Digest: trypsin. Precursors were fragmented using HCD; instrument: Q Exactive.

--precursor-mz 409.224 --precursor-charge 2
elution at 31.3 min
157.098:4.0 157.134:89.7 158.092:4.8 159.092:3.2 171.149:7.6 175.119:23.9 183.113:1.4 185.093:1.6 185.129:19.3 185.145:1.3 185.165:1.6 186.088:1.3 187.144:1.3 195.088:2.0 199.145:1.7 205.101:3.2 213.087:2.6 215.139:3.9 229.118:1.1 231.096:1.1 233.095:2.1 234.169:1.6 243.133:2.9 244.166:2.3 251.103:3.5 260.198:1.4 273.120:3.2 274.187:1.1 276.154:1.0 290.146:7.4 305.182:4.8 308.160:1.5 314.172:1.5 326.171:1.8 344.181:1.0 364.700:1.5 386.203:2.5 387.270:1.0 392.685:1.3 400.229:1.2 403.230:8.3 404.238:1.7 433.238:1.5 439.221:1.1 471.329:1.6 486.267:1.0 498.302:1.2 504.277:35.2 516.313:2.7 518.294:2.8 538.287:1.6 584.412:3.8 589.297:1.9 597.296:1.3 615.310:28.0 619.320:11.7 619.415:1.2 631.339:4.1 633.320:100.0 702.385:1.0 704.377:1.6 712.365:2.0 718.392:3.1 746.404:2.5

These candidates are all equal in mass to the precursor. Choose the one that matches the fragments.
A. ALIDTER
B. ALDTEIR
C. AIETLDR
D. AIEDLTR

C
Ion types: b and y; matched: 4 for A, 5 for B, 8 for C and 6 for D.

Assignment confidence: 99%
Explained peaks:
157.134 a2
158.092 y1-NH3
175.119 y1
185.129 b2
187.144 internal-TL-CO
213.087 internal-ET-H2O
215.139 internal-TL
229.118 internal-LD
231.096 internal-ET
243.133 internal-IE
273.120 y2-NH3
290.146 y2
308.160 y5-H2O++
314.172 b3
326.171 internal-IET-H2O
344.181 internal-IET
364.700 y6-H2O++
386.203 y3-NH3
403.230 y3
486.267 y4-H2O
504.277 y4
615.310 y5-H2O
633.320 y5
746.404 y6
Likely co-fragmented peptide: VVWQSAK/2 at m/z 409.23, with b2 199.145, y3 305.182, y4 433.238, y5 619.320, y6 718.392